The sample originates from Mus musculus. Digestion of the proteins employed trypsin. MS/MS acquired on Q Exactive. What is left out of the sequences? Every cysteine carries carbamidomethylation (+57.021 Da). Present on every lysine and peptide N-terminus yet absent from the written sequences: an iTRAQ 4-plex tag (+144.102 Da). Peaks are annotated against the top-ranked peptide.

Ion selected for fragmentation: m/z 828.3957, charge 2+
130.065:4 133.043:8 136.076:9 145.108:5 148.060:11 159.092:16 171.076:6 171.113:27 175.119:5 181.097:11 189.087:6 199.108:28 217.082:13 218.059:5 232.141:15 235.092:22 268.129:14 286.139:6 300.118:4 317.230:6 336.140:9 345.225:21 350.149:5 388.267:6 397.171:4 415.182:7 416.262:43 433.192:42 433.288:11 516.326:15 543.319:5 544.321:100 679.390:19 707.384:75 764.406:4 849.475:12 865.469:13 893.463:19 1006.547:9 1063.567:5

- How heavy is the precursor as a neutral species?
  The expression (m/z − 1.00728) × 2 evaluates to 1654.777 Da.

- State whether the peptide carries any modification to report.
  No modification to report.

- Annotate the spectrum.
  C(cam) immonium = 133.04, Y immonium = 136.08, tag ion = 145.11, y1 = 148.06, W immonium = 159.09, TS-H2O internal = 171.08, LG internal = 171.11, PT-H2O internal = 181.10, TS internal = 189.09, PT internal = 199.11, y2-H2O = 217.08, GC internal = 218.06, b1 = 232.14, y2 = 235.09, PTS-H2O internal = 268.13, PTS internal = 286.14, a2 = 317.23, y3 = 336.14, b2 = 345.23, YW internal = 350.15, a3 = 388.27, y4-H2O = 415.18, b3 = 416.26, y4 = 433.19, a4 = 516.33, b4 = 544.32, a5 = 679.39, b5 = 707.38, a6 = 865.47, b6 = 893.46, b7 = 1006.55, b8 = 1063.57

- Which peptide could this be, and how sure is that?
  SIAQYWLGCPTSE (0.99)